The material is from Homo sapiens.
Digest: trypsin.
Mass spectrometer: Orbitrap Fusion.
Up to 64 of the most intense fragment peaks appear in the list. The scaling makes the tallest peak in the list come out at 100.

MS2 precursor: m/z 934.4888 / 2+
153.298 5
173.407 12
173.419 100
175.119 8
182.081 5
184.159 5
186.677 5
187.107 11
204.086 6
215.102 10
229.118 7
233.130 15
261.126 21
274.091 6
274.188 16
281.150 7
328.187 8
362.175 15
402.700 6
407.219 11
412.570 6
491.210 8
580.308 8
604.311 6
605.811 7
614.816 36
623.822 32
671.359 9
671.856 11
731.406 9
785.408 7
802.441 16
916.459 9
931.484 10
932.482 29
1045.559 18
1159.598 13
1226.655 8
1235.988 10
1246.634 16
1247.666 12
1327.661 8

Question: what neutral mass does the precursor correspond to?
1866.963 Da. Working: subtract the proton mass 1.00728 from the m/z, then multiply by 2.

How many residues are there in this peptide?
The peptide is 16 residues long.

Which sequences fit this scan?
M(+15.99)LTELEKALNSIIDVY (99%)

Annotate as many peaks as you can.
182.081: y1, 187.107: DV-CO internal, 215.102: DV internal, 229.118: ID internal, 233.130: a2, 261.126: b2, 281.150: y2, 328.187: IDV internal, 362.175: b3, 491.210: b4, 580.308: b10^2, 604.311: b5, 614.816: b11-H2O^2, 623.822: b11^2, 671.359: b12-H2O^2, 671.856: b12-NH3^2, 785.408: b14-H2O^2, 932.482: b8, 1045.559: b9, 1159.598: b10, 1246.634: b11, 1247.666: y11-NH3

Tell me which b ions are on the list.
b2, b3, b4, b5, b8, b9, b10 and b11.